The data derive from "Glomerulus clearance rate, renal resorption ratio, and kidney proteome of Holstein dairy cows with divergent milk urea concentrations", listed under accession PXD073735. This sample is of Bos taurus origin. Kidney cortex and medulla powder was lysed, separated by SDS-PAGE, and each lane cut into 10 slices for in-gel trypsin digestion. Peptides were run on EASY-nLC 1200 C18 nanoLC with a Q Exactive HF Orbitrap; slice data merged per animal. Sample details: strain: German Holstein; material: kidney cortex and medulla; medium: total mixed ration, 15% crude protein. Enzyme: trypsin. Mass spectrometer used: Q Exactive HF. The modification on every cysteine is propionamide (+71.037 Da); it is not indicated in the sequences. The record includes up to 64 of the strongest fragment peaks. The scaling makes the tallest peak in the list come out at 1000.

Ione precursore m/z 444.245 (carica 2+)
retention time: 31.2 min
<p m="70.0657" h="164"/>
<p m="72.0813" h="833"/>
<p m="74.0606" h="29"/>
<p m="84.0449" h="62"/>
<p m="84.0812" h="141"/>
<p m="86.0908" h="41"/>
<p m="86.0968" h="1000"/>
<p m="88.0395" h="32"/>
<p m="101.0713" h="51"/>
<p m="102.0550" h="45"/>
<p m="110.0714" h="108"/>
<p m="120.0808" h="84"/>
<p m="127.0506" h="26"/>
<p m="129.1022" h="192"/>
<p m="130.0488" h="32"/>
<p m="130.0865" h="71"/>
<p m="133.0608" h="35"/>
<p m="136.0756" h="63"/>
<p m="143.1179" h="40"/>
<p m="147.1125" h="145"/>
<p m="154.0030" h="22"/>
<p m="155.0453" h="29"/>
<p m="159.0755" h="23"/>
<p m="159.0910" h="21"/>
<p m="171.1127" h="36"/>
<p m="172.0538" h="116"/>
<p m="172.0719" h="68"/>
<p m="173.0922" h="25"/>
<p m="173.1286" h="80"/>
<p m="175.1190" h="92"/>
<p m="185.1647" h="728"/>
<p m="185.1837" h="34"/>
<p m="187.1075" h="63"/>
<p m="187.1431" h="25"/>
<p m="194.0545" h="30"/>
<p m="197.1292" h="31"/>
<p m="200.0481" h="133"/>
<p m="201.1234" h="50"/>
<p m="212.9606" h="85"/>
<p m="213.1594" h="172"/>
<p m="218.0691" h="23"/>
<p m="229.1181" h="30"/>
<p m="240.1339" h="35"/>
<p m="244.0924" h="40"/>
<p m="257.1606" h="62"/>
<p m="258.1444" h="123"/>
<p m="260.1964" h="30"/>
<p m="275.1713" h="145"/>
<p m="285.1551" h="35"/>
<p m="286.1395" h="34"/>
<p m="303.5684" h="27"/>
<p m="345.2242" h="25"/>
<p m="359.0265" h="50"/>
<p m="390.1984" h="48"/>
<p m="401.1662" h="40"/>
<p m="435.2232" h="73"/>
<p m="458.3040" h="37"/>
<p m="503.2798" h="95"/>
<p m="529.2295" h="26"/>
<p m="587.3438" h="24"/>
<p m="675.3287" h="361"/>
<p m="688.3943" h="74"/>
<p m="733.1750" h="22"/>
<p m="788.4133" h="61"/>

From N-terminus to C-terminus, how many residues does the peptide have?
The peptide is 8 residues long.

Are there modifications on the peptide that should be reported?
No, none.

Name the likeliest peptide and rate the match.
VLGDLDQK (0.99)

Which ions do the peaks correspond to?
immonium L/I (86.0968) | immonium V (72.0813) | a2 (185.1647) | y6 (675.3287) | y1-H2O (129.1022) | b2 (213.1594) | y2 (275.1713) | y1 (147.1125) | immonium K-NH3 (84.0812) | y2-NH3 (258.1444) | y4 (503.2798) | y1-NH3 (130.0865) | y2-H2O (257.1606) | immonium Q-NH3 (84.0449) | y7 (788.4133) | immonium Q (101.0713) | int DL-CO (201.1234) | y3 (390.1984) | int GDLD (401.1662) | int LG-CO (143.1179) | int DQ (244.0924) | int LG (171.1127) | int LGD (286.1395) | immonium D (88.0395) | int DL (229.1181)

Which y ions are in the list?
y1, y2, y3, y4, y6 and y7.